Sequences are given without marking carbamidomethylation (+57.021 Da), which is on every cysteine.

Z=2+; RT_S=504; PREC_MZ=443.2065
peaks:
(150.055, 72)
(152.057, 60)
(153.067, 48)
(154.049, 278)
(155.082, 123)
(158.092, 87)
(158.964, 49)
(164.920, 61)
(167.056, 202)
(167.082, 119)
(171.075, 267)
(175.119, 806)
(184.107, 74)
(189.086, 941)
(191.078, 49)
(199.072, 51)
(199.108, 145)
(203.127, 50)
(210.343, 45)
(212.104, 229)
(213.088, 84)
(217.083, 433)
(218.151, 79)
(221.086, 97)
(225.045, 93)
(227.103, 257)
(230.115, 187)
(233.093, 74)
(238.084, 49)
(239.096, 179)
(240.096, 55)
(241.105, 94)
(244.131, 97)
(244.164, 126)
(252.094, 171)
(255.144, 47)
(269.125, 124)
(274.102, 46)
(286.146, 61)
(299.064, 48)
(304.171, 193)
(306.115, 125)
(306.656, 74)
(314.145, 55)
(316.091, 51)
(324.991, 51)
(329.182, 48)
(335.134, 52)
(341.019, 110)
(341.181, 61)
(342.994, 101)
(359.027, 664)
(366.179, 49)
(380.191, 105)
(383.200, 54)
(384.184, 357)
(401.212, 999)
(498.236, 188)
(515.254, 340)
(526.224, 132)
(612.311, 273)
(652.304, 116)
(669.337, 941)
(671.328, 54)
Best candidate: SEGPNPER, 99%
Mods: none; Elemental formula: C35H56N12O15; Mass error: -0.4 ppm; Bonds covered: 5 of 7; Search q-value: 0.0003; Source protein: Cholesterol side-chain cleavage enzyme, mitochondrial (CYP11A1, P05108); Position in protein: 113-120; Species: Homo sapiens; Neutral mass: 884.398 Da; Residues whose order the peaks leave open: S1-E2, P6-E7
Annotation: internal GP 155.082 | y1-NH3 158.092 | y1 175.119 | internal PN-CO 184.107 | a2 189.086 | b2-H2O 199.072 | internal PE-CO 199.108 | internal PN 212.104 | b2 217.083 | internal PE 227.103 | internal GPN 269.125 | b3 274.102 | y2-H2O 286.146 | y5++ 306.656 | internal GPNP 366.179 | y3-H2O 383.200 | y3-NH3 384.184 | y3 401.212 | y4-NH3 498.236 | y4 515.254 | y5 612.311 | y6-NH3 652.304 | y6 669.337

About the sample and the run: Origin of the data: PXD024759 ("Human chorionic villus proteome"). The specimen is from Homo sapiens. Recorded for this sample: material: chorionic villus. The digest was prepared with trypsin. Mass spectrometer: Q Exactive.